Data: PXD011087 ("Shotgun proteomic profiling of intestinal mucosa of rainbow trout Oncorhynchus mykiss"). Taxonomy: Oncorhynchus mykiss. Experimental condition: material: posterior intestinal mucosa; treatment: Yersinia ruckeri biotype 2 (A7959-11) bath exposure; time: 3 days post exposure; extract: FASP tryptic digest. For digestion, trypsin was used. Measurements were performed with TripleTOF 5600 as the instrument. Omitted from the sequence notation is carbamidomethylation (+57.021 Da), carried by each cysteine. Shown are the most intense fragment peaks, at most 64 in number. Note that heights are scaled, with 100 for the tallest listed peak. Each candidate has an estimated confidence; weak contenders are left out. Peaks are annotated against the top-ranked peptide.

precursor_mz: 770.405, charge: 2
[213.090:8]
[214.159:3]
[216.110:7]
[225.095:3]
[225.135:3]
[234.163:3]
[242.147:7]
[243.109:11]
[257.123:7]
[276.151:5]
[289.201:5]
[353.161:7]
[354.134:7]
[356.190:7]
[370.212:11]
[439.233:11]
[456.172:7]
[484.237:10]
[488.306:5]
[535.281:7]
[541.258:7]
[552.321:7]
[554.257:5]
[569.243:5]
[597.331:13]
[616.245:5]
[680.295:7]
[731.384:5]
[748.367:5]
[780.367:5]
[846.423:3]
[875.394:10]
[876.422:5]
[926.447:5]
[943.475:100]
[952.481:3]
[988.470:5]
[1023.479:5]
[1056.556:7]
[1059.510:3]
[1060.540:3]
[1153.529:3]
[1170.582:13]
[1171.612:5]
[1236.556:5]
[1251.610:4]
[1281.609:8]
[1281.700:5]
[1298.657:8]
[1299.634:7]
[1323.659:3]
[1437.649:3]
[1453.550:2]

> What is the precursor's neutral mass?
Multiplying (m/z − 1.00728) by 2 gives a neutral mass of 1538.795 Da.

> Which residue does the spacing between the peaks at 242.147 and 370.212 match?
The gap comes to 128.065. The residue that fits is glutamine (Q), residue mass 128.059.

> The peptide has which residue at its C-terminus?
K = lysine.

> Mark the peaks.
276.151 is y2, 488.306 is y4, 731.384 is y6, 846.423 is y7, 943.475 is y8, 1056.556 is y9, 1170.582 is y10, 1298.657 is y11, 242.147 is b2, 370.212 is b3, 597.331 is b5, 926.447 is y8-17, 1281.609 is y11-17, 243.109 is internal QN, 257.123 is internal QQ, 356.190 is internal QNI, 456.172 is internal PDNE

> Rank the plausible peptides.
IQQNIPDNELVEK 99%